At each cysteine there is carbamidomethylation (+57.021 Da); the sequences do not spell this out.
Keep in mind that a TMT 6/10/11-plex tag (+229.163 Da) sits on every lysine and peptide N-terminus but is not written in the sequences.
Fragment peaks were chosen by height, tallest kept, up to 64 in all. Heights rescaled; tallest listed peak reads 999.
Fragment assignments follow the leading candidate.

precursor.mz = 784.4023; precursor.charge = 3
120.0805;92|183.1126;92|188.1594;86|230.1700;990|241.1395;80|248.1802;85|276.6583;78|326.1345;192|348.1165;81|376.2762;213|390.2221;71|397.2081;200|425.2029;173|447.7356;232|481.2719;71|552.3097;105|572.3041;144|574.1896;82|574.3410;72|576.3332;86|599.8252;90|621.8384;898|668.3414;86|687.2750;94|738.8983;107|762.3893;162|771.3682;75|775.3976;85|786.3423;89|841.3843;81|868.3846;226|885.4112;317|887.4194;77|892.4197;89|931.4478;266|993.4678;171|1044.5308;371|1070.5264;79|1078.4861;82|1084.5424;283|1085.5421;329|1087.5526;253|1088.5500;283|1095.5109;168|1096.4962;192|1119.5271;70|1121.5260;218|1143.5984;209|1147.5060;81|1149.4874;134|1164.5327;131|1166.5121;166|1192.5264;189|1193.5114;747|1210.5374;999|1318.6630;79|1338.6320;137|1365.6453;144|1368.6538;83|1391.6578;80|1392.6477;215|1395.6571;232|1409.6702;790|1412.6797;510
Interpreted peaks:
ion	m/z
y1	376.2762
b3	481.2719
b3^2+	241.1395
b4	552.3097
b4^2+	276.6583
b6^2+	390.2221
b7^2+	447.7356
y3-CH4SO	574.3410
imm F	120.0805
cleaved tag	230.1700
Candidate: GHGALNDLTFTEEVDM(+15.99)K - 90%
Mods: oxidation on M16
Chemical formula: C96[13C]8H165N23[15N]2O34S
Theoretical neutral mass: 2350.1881 Da
Mass error: -1.3 ppm
Intensity explained: 15%
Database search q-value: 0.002
Source protein: Inter-alpha-trypsin inhibitor heavy chain H3 (Itih3, Q63416)
Location: 521-537
Observed mass: 2350.185 Da
Residues the ladder does not order: G1-G3, L5-N6, L8-M16

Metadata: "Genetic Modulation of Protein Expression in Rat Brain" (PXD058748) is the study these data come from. The biological source of the sample is Rattus norvegicus. Recorded for this sample: material: whole brain. Digest: trypsin. Fragmentation was carried out by HCD, with Orbitrap Fusion as the instrument.